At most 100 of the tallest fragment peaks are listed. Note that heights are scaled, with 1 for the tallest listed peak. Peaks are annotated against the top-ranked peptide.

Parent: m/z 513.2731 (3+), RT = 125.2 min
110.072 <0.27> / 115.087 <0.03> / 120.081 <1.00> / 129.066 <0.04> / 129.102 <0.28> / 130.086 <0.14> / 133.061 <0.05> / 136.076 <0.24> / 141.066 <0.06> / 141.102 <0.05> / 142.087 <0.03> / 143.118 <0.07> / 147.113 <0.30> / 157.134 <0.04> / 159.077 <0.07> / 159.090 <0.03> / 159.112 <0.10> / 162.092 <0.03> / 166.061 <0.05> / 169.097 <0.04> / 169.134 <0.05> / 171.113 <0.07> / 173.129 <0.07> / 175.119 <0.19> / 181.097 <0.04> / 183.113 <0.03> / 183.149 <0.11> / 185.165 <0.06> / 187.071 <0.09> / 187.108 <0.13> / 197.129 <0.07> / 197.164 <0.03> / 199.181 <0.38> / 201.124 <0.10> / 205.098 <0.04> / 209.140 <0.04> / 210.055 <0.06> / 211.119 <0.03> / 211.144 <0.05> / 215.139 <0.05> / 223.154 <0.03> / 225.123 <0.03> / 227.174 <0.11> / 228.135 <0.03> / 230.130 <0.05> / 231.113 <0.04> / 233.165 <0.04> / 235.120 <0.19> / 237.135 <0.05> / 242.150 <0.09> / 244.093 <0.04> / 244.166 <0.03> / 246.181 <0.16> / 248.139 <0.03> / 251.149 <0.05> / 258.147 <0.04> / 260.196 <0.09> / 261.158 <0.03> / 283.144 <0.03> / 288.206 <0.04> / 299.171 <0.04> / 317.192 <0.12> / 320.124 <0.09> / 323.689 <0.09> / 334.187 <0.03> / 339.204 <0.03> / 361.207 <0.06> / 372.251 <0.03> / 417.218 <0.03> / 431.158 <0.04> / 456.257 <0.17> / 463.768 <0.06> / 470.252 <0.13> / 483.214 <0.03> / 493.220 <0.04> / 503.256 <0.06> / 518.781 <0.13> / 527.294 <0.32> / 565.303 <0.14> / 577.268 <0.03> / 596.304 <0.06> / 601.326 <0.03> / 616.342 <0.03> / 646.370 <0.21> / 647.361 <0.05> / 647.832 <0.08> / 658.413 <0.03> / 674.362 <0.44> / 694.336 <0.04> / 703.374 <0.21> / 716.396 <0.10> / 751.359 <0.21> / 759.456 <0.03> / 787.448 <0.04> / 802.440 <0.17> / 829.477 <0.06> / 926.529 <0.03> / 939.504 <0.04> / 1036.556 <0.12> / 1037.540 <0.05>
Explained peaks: 120.08 (immonium F), 129.10 (y1-18), 130.09 (y1-17), 147.11 (y1), 211.12 (b2-17), 244.09 (internal GEG), 246.18 (y2), 320.12 (internal GFD), 361.21 (y3), 456.26 (b4), 527.29 (b5), 565.30 (y5), 646.37 (a6), 674.36 (b6), 694.34 (y6), 751.36 (y7), 759.46 (a7), 787.45 (b7)
Best candidate: ARIDAFLGEGFDVK
Chance of being right: 0.99
Monoisotopic mass: 1536.7936 Da
Error: +2.5 ppm
Matched intensity: 39%
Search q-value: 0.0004
Protein: Uncharacterized protein C45G9.5 (C45G9.5, Q09278)
Position in protein: 252-265
Organism: Caenorhabditis elegans
Apparently also in the isolation window: LLQFPHVSIADAAR, 3+, precursor 513.29. Ions: 175.12 (y1), 227.17 (b2), 317.19 (y3), 503.26 (y5), 616.34 (y6), 703.37 (y7), 802.44 (y8), 939.50 (y9), 1036.56 (y10)

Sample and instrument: The study's record names Caenorhabditis elegans and Homo sapiens. For digestion, trypsin was used. Fragmentation was carried out by HCD, with Q Exactive HF as the instrument.